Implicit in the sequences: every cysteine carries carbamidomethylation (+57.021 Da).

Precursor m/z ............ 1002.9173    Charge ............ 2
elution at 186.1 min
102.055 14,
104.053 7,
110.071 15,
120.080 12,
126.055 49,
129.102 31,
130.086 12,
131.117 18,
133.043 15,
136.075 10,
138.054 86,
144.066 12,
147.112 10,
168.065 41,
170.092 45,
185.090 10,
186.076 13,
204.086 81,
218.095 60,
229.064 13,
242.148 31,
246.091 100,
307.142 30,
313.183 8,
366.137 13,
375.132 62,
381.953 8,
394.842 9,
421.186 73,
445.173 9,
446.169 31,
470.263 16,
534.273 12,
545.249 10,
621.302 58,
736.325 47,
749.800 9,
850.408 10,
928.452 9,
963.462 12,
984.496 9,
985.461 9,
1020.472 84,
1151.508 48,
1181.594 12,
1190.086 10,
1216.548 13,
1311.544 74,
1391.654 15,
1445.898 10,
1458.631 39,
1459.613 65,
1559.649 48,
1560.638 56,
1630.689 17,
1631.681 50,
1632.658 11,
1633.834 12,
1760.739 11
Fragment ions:
147.112: y1
307.142: y2
421.186: y3
534.273: y4
621.302: y5
736.325: y6
963.462: y8
1020.472: y9
1151.508: y10
1311.544: y11
1458.631: y12
1559.649: y13
1630.689: y14
246.091: b2
375.132: b3
446.169: b4
129.102: y1-H2O
130.086: y1-NH3
229.064: b2-NH3
218.095: a2
102.055: Imm-E
104.053: Imm-M
120.080: Imm-F
133.043: Imm-C(cam)
Best match: NMEATFCMGNIDSINCK (0.99)
Molecular formula: C80H129N23O29S4
Calculated monoisotopic mass: 2003.8209 Da
Precursor mass error: -0.4 ppm
Protein: Serpin B5 (SERPINB5, P36952)
Species: Homo sapiens
Observed mass: 2003.820 Da
Residues whose order the peaks leave open: N1-M2, N10-I11

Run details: The biological material was derived from Homo sapiens. Recorded for this sample: fraction: 06. MS/MS fragmentation: HCD.